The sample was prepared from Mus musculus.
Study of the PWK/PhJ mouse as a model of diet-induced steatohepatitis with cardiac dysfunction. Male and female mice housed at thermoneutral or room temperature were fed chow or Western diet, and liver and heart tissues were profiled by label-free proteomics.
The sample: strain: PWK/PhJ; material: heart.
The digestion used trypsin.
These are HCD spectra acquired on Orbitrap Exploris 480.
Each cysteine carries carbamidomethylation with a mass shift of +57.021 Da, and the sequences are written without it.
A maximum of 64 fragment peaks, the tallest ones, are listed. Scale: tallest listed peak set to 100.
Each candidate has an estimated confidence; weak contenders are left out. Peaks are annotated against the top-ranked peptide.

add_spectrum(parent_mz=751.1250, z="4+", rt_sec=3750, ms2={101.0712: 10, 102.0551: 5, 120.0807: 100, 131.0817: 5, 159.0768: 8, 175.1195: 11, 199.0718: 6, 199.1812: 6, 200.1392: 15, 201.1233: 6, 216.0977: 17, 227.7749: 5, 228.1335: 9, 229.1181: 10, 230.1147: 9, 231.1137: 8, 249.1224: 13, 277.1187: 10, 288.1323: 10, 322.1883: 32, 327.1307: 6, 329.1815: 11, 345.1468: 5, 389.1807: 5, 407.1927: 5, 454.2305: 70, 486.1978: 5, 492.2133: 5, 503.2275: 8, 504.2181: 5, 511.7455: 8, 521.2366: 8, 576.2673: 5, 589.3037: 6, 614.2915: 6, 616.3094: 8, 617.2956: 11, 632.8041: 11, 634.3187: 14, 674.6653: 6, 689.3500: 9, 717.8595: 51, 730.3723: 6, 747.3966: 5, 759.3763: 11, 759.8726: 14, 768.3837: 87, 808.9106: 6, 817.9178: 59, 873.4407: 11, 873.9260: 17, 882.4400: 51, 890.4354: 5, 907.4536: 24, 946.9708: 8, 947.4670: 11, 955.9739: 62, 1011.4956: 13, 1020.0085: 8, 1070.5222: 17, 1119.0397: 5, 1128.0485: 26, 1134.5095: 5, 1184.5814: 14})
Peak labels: 175.1195 -> y1 +R | 322.1883 -> y2 +F | 614.2915 -> y4 +YE | 907.4536 -> y6 +HR | 454.2305 -> y6++ | 511.7455 -> y7++ +D | 576.2673 -> y8++ +E | 632.8041 -> y9++ +L | 689.3500 -> y10++ +L | 717.8595 -> y11++ +G | 768.3837 -> y12++ +T | 817.9178 -> y13++ +V | 882.4400 -> y14++ +E | 955.9739 -> y15++ +F | 1020.0085 -> y16++ +Q | 1070.5222 -> y17++ +T | 1128.0485 -> y18++ +D | 1184.5814 -> y19++ +I | 159.0768 -> b2 +AS | 407.1927 -> b4 +FT | 521.2366 -> b5 +N | 634.3187 -> b6 +I | 747.3966 -> b7 +I | 890.4354 -> y6-NH3 | 1134.5095 -> y8-NH3 | 759.3763 -> y12-H2O++ | 759.8726 -> y12-NH3++ | 808.9106 -> y13-H2O++ | 873.4407 -> y14-H2O++ | 873.9260 -> y14-NH3++ | 946.9708 -> y15-H2O++ | 947.4670 -> y15-NH3++ | 1011.4956 -> y16-NH3++ | 1119.0397 -> y18-H2O++ | 288.1323 -> b3-H2O | 389.1807 -> b4-H2O | 503.2275 -> b5-H2O | 616.3094 -> b6-H2O | 617.2956 -> b6-NH3 | 730.3723 -> b7-NH3 | 131.0817 -> a2 | 200.1392 -> NI-CO internal | 201.1233 -> VT internal | 216.0977 -> TN internal | 228.1335 -> NI internal | 229.1181 -> ID internal | 230.1147 -> TQ internal | 231.1137 -> FT-H2O internal | 249.1224 -> FT internal | 277.1187 -> FE internal | 329.1815 -> TNI internal | 101.0712 -> imm(Q) | 102.0551 -> imm(E) | 120.0807 -> imm(F)
Top hit: ASFTNIIDTQFEVTGLLEDHRYEFR
P(correct): 99%
Modified residues: none | Precursor error: +3.0 ppm | Share of listed intensity explained: 95% | Bonds covered: 20 of 24 | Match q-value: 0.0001 | Order taken from the database: A1-S2, F3-T4, H20-R21, Y22-E23